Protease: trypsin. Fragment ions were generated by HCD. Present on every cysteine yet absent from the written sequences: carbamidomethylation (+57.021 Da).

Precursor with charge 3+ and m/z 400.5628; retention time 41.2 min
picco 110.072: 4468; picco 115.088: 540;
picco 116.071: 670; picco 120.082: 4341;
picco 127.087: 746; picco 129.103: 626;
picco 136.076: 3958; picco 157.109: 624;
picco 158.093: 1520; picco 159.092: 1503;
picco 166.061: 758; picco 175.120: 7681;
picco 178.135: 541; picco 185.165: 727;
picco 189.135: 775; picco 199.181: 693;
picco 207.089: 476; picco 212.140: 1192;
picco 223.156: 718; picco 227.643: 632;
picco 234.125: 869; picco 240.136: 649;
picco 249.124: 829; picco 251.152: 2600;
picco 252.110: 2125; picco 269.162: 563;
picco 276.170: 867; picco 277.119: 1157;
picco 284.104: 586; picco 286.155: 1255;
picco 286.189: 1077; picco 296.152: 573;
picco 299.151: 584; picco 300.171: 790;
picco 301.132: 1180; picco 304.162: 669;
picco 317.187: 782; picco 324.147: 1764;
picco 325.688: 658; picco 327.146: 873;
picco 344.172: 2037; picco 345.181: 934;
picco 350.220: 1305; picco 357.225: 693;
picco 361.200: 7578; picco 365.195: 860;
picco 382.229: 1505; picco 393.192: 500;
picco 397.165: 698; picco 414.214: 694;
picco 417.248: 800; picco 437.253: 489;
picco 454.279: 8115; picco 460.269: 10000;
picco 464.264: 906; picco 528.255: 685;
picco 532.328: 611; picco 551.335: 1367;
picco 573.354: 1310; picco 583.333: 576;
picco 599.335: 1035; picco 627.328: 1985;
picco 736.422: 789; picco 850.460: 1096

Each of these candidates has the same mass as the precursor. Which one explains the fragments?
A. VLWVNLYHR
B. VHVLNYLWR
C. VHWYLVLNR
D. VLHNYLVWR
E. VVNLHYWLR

Option: D; peptide: VLHNYLVWR.

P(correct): 0.99
Fragment assignments: {"Imm-H": 110.072, "Imm-Y": 136.076, "y1-H2O": 157.109, "y1-NH3": 158.093, "Imm-W": 159.092, "y1": 175.120, "a2": 185.165, "internal-LH-CO": 223.156, "internal-LH": 251.152, "internal-HN": 252.110, "internal-VW": 286.155, "y2-NH3": 344.172, "b3": 350.220, "y2": 361.200, "internal-LHN": 365.195, "y3": 460.269, "b4": 464.264, "y4": 573.354, "a5": 599.335, "b5": 627.328, "y5": 736.422, "y6": 850.460}